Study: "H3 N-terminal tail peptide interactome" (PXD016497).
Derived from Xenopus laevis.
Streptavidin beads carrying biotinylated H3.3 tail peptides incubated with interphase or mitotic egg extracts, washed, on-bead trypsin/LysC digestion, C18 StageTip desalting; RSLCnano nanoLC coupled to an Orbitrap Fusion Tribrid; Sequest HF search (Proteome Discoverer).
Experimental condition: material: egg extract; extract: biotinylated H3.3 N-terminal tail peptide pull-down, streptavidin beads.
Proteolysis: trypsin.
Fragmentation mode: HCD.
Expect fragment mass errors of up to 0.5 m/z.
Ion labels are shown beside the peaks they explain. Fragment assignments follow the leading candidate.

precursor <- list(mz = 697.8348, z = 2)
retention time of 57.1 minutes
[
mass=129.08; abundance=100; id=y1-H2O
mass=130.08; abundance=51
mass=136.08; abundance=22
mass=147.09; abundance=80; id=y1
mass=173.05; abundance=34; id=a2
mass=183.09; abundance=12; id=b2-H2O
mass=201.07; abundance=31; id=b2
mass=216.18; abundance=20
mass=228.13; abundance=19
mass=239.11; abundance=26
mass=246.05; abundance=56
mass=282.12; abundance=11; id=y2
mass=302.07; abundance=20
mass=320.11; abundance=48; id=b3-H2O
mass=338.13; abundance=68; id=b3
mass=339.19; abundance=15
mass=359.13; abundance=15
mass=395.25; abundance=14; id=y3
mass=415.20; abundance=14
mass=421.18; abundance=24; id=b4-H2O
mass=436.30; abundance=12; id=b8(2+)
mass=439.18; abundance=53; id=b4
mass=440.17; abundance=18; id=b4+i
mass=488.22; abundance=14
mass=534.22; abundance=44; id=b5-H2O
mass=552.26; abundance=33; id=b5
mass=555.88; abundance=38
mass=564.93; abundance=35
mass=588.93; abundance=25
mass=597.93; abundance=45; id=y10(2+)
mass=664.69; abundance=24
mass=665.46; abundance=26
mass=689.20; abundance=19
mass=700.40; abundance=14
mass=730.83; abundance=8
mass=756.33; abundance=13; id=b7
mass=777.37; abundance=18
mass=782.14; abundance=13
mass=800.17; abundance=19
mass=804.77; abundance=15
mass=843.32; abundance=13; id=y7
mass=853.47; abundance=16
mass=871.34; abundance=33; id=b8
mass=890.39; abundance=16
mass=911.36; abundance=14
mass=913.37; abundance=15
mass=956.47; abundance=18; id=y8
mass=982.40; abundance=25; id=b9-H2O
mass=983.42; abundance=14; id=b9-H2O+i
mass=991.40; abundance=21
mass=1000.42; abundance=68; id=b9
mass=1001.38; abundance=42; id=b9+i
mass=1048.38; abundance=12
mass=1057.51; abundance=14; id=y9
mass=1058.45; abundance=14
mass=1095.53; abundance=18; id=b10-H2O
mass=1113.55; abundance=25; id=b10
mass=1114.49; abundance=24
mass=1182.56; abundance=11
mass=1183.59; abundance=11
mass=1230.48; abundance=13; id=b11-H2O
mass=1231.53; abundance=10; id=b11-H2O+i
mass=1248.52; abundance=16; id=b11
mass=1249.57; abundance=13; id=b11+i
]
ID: SLHTLFGDELC[Dioxidation]K
Conf.: probable
Elemental formula: C60H95N15O21S
Theoretical neutral mass: 1393.6548 Da
Bonds covered: 9 of 11
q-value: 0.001
Observed mass: 1393.655 Da